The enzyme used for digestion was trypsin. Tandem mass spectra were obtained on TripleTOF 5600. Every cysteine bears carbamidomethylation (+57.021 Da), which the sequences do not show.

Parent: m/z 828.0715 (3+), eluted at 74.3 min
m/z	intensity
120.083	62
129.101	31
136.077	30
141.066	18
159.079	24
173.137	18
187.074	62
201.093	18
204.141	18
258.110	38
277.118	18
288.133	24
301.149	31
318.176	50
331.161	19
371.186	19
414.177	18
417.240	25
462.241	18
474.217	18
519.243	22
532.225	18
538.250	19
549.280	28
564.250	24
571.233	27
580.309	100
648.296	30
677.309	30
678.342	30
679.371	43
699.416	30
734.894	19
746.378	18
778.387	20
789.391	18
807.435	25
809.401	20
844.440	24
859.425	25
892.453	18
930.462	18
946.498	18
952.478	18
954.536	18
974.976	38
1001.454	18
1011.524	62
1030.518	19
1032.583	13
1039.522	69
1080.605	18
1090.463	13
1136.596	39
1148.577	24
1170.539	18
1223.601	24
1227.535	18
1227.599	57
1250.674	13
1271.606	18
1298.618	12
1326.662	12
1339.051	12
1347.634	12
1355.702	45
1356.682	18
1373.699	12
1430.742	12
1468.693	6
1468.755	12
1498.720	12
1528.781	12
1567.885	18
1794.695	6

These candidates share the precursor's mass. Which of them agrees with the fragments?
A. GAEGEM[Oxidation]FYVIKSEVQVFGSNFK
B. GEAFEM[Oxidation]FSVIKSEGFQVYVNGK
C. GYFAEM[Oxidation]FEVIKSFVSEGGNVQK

GEAFEM[Oxidation]FSVIKSEGFQVYVNGK, choice B.

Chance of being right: 99%
Peak assignments:
* 318.176 = y3
* 417.240 = y4
* 580.309 = y5
* 679.371 = y6
* 807.435 = y7
* 1011.524 = y9
* 1227.599 = y11
* 1355.702 = y12
* 678.342 = y12 2+
* 1468.755 = y13
* 734.894 = y13 2+
* 1039.522 = y18 2+
* 1148.577 = y20 2+
* 187.074 = b2
* 258.110 = b3
* 129.101 = y1-H2O
* 301.149 = y3-NH3
* 1030.518 = y18-H2O 2+
* 159.079 = a2
* 277.118 = int(FE)
* 120.083 = imm(F)
* 136.077 = imm(Y)